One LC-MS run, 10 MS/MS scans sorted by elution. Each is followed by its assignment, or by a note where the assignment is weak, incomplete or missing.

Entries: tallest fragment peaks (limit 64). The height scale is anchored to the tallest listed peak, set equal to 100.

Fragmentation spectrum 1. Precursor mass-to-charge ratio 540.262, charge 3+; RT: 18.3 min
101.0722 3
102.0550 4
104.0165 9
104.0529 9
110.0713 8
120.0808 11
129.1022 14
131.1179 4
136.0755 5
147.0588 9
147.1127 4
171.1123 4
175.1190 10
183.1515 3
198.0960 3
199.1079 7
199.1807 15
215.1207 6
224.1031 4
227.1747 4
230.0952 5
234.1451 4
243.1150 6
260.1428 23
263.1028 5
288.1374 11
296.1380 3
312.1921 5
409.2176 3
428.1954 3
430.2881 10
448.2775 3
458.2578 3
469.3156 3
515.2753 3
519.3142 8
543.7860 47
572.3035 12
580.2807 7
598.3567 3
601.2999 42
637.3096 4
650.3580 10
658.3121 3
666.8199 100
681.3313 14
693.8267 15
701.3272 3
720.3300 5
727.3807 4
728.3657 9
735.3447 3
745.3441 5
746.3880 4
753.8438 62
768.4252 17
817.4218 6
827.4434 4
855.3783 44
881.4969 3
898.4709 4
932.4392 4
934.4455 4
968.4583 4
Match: no confident match

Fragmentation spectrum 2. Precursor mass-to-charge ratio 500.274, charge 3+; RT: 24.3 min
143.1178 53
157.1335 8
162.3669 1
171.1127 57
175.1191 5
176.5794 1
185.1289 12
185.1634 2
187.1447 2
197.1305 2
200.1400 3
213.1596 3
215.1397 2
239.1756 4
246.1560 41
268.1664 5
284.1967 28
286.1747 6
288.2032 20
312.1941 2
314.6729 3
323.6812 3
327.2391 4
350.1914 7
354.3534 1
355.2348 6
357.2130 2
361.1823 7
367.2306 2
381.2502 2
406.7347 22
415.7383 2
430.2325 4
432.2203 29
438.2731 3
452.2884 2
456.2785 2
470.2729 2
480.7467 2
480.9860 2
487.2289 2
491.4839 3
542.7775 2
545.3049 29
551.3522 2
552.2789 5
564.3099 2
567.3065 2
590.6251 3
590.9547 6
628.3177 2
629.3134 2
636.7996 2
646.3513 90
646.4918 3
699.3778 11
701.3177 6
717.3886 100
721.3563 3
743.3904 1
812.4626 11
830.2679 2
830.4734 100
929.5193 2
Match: no reliable match
Several fragments fit a peptide of similar m/z: AVLATLADAR, 2+, precursor 500.79. Ions: b(2) 171.11, y(1) 175.12, y(2) 246.16, b(3) 284.20, b(4) 355.23, y(3) 361.18, y(4) 432.22, b(5) 456.28, y(5) 545.30, y(6) 646.35, y(7) 717.39, y(8) 830.47

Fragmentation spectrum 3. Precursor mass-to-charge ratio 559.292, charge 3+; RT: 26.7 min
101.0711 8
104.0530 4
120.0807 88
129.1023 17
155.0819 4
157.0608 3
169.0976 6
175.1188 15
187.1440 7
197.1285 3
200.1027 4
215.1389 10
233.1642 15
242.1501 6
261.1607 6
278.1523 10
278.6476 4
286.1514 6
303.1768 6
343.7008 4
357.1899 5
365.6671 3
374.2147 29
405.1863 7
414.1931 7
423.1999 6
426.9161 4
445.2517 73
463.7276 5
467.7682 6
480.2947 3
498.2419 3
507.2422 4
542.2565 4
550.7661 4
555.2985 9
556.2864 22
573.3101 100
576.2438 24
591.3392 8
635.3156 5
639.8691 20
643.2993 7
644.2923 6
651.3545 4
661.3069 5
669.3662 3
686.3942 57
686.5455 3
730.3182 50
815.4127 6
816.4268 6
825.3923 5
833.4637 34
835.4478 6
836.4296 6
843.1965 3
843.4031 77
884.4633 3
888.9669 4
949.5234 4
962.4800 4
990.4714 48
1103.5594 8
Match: no peptide assigned

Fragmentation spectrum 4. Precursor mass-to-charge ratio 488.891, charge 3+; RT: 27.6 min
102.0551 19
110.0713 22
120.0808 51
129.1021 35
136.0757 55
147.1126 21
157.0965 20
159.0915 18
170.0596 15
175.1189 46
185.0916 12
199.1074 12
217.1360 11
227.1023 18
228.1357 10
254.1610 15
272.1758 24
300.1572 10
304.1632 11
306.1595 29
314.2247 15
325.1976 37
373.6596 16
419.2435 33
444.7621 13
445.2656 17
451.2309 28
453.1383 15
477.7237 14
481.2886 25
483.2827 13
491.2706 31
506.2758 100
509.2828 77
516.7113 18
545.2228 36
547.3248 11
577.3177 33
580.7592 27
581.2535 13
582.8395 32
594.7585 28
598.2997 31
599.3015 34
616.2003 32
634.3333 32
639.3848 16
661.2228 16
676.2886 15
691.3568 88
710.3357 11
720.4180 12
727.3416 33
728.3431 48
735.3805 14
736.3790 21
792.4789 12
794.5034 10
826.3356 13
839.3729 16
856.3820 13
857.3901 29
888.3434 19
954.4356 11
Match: WDDERGESAIMR
How sure: 40%
Peak labels:
102.06,Imm-E
159.09,Imm-W
175.12,y(1)
306.16,y(2)
419.24,y(3)
577.32,y(5)
888.34,b(7)
Another precursor seems to contribute: RPAPSPEEFFER, 3+, precursor 487.91. Ions: b(2) 254.16, y(2) 304.16, b(3) 325.20, y(3) 451.23, b(5) 509.28, y(4) 598.30, y(5) 727.34, b(7) 735.38, y(6) 856.38

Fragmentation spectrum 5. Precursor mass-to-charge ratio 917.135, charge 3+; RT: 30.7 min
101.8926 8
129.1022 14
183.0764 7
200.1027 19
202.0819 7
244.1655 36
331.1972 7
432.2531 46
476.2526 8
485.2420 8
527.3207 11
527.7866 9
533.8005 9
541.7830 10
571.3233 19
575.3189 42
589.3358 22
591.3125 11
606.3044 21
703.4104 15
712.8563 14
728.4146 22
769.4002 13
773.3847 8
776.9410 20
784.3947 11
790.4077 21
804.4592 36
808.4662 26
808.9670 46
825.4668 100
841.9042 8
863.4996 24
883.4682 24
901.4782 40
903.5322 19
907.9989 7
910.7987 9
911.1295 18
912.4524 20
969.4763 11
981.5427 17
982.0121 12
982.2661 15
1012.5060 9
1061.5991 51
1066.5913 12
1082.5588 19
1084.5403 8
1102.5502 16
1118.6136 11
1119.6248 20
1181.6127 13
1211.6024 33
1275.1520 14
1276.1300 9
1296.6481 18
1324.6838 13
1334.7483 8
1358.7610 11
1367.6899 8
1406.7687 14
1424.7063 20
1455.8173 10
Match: not identified
Several fragments fit a peptide of similar m/z: SNPPPPSIPGGTPPPPSIPTPPAAPSVPK, 3+, precursor 917.83. Ions: b(2) 202.08, y(2) 244.17, y(5) 527.32, b(8) 790.41, y(9) 863.50, y(11) 1061.60, b(12) 1102.55, y(14) 1358.76, y(15) 1455.82

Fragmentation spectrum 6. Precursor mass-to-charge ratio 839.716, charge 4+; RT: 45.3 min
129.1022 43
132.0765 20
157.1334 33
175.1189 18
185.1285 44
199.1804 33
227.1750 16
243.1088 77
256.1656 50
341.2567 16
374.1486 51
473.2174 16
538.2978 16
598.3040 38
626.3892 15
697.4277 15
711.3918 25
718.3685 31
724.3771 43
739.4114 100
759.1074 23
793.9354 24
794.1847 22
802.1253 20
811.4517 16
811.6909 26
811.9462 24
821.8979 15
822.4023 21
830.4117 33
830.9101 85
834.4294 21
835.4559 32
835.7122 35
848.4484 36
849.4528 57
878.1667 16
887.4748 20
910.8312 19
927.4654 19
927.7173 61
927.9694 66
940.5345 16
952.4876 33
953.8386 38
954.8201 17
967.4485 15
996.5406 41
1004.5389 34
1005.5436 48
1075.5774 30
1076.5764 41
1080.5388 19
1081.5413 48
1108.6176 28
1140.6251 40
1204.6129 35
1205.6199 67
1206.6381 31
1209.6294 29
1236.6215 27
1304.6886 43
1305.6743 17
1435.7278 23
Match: not identified

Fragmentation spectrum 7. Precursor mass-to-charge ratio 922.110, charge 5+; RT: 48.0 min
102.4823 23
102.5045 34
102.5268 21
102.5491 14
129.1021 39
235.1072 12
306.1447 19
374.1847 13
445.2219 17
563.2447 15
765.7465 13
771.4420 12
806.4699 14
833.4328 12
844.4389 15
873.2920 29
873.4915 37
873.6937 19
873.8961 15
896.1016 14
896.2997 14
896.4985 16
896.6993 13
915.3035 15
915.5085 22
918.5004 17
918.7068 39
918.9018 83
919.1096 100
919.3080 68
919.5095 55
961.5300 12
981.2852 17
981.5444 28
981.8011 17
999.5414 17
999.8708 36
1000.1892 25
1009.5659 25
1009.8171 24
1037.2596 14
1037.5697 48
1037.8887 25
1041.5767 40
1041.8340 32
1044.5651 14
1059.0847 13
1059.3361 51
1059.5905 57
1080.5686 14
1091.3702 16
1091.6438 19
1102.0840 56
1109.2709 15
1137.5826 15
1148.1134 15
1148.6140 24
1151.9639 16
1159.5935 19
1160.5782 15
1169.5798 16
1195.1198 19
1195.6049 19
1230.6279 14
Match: none found

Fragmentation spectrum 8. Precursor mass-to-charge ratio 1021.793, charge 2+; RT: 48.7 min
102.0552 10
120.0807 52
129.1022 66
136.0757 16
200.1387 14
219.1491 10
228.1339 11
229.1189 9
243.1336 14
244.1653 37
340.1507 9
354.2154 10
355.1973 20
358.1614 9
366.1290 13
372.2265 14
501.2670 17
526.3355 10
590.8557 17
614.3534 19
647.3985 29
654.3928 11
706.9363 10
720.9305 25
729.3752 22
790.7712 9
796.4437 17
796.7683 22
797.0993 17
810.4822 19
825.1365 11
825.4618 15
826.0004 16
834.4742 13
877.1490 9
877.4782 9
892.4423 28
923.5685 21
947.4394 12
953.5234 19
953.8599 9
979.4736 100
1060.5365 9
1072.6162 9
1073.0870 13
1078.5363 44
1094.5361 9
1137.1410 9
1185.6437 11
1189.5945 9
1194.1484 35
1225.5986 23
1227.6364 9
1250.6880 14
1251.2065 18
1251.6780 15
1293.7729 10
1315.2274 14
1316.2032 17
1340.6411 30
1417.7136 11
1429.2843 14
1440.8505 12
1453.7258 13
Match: none found

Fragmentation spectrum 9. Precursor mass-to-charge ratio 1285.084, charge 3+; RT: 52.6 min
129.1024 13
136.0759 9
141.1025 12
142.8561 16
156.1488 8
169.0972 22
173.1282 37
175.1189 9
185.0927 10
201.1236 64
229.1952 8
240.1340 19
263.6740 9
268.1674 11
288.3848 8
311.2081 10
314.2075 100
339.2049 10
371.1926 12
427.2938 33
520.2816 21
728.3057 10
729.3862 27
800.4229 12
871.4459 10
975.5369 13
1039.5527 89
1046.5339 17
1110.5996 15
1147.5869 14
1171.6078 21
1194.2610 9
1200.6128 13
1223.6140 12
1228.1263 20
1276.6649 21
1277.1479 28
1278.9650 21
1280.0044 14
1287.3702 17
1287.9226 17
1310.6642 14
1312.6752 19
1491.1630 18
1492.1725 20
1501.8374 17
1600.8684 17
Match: not identified

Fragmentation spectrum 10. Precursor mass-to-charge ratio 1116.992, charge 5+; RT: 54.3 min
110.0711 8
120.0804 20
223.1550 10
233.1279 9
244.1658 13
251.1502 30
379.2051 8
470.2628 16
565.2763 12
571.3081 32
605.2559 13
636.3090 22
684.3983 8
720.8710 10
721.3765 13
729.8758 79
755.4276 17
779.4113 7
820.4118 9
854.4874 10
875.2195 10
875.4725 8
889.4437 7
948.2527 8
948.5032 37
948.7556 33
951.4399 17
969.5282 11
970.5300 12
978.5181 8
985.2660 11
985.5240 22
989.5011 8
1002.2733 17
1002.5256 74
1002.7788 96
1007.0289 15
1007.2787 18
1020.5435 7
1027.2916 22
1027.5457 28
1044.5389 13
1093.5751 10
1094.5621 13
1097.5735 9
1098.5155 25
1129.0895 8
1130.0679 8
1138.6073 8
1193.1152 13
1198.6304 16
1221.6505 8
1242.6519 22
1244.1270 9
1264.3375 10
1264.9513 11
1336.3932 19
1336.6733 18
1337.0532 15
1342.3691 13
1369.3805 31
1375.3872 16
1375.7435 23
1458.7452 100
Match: no reliable match

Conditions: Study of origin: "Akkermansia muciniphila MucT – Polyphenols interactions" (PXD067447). The sample was prepared from Akkermansia muciniphila ATCC BAA-835. Experimental condition: strain: MucT (ATCC BAA-835); material: cells; medium: basal medium; treatment: vehicle control; time: 12 h. Digestion of the proteins employed trypsin. Mass spectrometer: Orbitrap Exploris 480. Fragmentation method: HCD.